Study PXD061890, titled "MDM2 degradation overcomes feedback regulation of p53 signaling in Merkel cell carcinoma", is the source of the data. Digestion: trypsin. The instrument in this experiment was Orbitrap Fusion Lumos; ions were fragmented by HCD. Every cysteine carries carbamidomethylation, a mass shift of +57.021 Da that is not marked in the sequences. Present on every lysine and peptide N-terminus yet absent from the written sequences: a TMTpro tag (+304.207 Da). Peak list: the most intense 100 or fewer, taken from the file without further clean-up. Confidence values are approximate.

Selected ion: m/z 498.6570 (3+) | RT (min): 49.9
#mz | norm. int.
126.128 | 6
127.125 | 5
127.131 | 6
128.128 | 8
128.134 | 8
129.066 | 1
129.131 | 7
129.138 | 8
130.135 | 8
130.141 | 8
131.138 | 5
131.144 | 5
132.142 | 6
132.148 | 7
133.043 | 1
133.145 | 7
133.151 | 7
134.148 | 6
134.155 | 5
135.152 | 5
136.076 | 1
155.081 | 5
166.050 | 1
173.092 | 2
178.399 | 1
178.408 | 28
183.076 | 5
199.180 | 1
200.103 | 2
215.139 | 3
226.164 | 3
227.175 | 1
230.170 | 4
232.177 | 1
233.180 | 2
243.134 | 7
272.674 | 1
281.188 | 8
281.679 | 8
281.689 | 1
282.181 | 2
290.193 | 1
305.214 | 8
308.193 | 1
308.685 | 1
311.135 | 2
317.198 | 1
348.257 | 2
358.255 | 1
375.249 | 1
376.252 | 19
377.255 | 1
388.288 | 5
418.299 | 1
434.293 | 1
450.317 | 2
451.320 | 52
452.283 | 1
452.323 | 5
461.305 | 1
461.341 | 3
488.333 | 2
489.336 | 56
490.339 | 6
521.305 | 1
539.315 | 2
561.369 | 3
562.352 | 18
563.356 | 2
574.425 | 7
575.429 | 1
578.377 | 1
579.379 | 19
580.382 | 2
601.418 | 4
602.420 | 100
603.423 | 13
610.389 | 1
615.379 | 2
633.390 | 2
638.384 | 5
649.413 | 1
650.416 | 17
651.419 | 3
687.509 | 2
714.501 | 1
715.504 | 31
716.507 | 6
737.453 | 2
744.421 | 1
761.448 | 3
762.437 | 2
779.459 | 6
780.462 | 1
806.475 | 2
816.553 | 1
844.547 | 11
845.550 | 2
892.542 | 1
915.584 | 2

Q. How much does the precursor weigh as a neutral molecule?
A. 1492.949 Da [(m/z − 1.00728) × 3].

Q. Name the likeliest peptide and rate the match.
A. ALLLEAQK
Est. probability: 99%

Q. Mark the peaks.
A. 126.128 is reporter ion, 127.125 is reporter ion, 127.131 is reporter ion, 128.128 is reporter ion, 128.134 is reporter ion, 129.131 is reporter ion, 129.138 is reporter ion, 130.135 is reporter ion, 130.141 is reporter ion, 131.138 is reporter ion, 131.144 is reporter ion, 132.142 is reporter ion, 132.148 is reporter ion, 133.145 is reporter ion, 133.151 is reporter ion, 134.148 is reporter ion, 134.155 is reporter ion, 135.152 is reporter ion, 199.180 is internal LL-CO, 200.103 is internal AQ, 215.139 is internal LE-CO, 226.164 is y1 2+, 227.175 is internal LL, 243.134 is internal LE, 281.679 is y2-NH3 2+, 282.181 is y2-NH3 2+ 13C, 290.193 is y2 2+, 305.214 is cleaved tag, 317.198 is y3-NH3 2+, 348.257 is a1, 376.252 is b1, 377.255 is b1 13C, 434.293 is y1-NH3, 451.320 is y1, 452.323 is y1 13C, 461.341 is a2, 489.336 is b2, 490.339 is b2 13C, 561.369 is y2-H2O, 562.352 is y2-NH3, 563.356 is y2-NH3 13C, 574.425 is a3, 575.429 is a3 13C, 579.379 is y2, 580.382 is y2 13C, 602.420 is b3, 603.423 is b3 13C, 633.390 is y3-NH3, 650.416 is y3, 651.419 is y3 13C, 687.509 is a4, 715.504 is b4, 716.507 is b4 13C, 761.448 is y4-H2O, 762.437 is y4-NH3, 779.459 is y4, 780.462 is y4 13C, 816.553 is a5, 844.547 is b5, 845.550 is b5 13C, 892.542 is y5, 915.584 is b6

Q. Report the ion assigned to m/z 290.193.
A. The identity of the m/z 290.193 peak is y2 2+: the last 2 residues (QK), charge 2+.